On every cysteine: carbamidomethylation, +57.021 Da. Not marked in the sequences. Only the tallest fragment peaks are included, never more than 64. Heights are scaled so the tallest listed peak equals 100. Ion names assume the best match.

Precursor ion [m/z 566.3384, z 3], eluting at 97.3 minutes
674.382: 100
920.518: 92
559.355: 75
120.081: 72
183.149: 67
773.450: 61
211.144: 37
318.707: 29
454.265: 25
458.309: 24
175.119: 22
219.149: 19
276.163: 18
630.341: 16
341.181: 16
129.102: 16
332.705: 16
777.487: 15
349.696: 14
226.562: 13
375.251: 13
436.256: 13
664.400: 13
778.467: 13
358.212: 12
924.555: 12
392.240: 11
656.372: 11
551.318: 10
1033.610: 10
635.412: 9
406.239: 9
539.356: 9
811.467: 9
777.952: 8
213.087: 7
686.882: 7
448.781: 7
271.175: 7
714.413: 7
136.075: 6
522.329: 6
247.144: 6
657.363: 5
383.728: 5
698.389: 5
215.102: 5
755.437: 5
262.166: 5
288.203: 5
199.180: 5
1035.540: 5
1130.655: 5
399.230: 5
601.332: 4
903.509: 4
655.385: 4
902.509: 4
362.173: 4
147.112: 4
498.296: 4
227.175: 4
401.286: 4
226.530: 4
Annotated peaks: {"y1": 175.119, "y2": 288.203, "y3": 401.286, "y4": 458.309, "y5": 559.355, "y6": 674.382, "y7": 773.450, "y8": 920.518, "y9": 1033.610, "y10": 1130.655, "b2": 213.087, "b3": 341.181, "b4": 454.265, "b6": 664.400, "b6 2+": 332.705, "b7": 777.487, "b8": 924.555, "y2-NH3": 271.175, "y6-H2O": 656.372, "y7-H2O": 755.437, "y8-H2O": 902.509, "b4-H2O": 436.256, "internal IP-CO": 183.149, "internal LI-CO": 199.180, "internal IP": 211.144, "internal VD": 215.102, "internal FV-CO": 219.149, "internal LI": 227.175, "internal FV": 247.144, "internal PIF": 358.212, "internal FVD": 362.173, "imm F": 120.081, "y8-H2O 13C": 903.509}
Best candidate: PDKLIPIFVDTGLLR
Match confidence: 0.99
Formula: C80H133N19O21
Monoisotopic mass: 1695.9923 Da
Intensity explained: 73%
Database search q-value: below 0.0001
Source protein: GMP synthase [glutamine-hydrolyzing] (guaA, H9UA61)
Protein positions: 239-253
Observed mass: 1695.993 Da
Order not fixed by the main ion series: P1-D2

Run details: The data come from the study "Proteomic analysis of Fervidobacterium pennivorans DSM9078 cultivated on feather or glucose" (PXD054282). The sample originates from Fervidobacterium pennivorans DSM 9078. Experimental condition: strain: DSM 9078; genome: CP003260. Digestion: trypsin. Instrument | Orbitrap Exploris 480.